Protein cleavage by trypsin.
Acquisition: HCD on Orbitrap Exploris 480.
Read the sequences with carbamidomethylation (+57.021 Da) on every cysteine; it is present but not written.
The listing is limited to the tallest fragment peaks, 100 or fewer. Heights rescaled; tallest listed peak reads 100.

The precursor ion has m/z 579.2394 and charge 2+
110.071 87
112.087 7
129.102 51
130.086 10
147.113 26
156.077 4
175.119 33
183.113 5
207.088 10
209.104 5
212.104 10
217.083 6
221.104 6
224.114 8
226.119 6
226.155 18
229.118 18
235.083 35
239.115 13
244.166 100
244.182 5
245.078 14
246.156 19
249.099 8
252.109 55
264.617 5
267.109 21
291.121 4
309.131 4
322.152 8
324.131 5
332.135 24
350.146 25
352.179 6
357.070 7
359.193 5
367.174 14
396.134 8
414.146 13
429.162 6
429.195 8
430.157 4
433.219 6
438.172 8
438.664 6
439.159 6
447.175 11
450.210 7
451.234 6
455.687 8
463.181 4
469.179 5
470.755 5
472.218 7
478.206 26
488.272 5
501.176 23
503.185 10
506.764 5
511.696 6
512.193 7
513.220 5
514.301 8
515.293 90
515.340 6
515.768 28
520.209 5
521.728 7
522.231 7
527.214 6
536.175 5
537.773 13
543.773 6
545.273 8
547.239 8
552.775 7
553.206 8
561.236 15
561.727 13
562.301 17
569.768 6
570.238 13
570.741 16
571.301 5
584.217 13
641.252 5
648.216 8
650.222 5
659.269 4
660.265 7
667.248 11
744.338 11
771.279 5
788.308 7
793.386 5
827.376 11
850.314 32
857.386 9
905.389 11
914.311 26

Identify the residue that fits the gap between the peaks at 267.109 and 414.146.
Here the gap is 147.037, a match for methionine (M) with oxidation with its residue mass of 147.035.

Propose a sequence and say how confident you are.
HEM(+15.99)PCQDPK - firm

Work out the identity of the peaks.
147.113 (y1), 244.166 (y2), 359.193 (y3), 744.338 (y6), 267.109 (b2), 414.146 (b3), 914.311 (b7), 129.102 (y1-H2O), 130.086 (y1-NH3), 226.155 (y2-H2O), 827.376 (y7-CH4SO), 249.099 (b2-H2O), 350.146 (b3-CH4SO), 396.134 (b3-H2O), 850.314 (b7-CH4SO), 239.115 (a2), 547.239 (precursor-CH4SO++), 570.238 (precursor-H2O++), 501.176 (int PCQD), 110.071 (imm(H)), 570.741 (precursor-H2O++ 13C)

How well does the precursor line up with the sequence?
Theoretical m/z 579.2393; mass error +0.1 ppm.

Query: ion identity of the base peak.
m/z 244.166 is labelled y2, which refers to the last 2 residues (PK), charge 1+.

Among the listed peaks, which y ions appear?
y1, y2, y3 and y6.

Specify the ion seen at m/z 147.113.
m/z 147.113 is y1: the last residue (K), charge 1+.